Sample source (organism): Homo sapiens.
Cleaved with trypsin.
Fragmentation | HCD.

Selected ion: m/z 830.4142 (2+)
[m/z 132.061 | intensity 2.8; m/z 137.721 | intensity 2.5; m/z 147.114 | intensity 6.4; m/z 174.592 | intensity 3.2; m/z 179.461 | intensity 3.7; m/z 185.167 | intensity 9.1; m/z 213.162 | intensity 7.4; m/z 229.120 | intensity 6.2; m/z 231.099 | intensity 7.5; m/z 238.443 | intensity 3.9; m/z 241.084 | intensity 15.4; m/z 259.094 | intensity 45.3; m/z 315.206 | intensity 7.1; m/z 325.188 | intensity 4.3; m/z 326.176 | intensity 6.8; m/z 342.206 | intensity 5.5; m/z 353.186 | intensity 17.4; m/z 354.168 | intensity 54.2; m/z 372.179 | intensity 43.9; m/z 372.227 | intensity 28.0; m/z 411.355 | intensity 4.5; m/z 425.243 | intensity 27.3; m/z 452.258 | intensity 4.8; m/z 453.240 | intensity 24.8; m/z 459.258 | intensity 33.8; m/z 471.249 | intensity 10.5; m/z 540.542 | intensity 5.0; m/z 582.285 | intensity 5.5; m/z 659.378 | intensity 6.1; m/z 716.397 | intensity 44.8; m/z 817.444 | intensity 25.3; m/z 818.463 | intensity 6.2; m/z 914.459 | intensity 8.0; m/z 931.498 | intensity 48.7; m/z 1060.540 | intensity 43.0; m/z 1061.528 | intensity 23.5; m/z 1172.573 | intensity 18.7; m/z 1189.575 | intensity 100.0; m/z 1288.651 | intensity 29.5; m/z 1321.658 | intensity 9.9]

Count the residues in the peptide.
The peptide is 16 residues long.

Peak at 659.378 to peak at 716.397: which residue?
Between the peaks lies a gap of 57.019, matching glycine (G), for which the residue mass is 57.021.

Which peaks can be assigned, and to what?
147.114: y1, 315.206: y3, 372.227: y4, 459.258: y5, 659.378: y7, 716.397: y8, 817.444: y9, 931.498: y10, 1060.540: y11, 1189.575: y12, 1288.651: y13, 259.094: b2, 372.179: b3, 471.249: b4, 914.459: y10-17, 1172.573: y12-17, 241.084: b2-18, 354.168: b3-18, 453.240: b4-18, 582.285: b5-18, 231.099: a2, 185.167: internal-LV-28, 213.162: internal-LV, 229.120: internal-VE, 342.206: internal-Q(deam)LV

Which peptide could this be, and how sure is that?
EQ(deam)LVEENTGSLSGPAK, probability 99%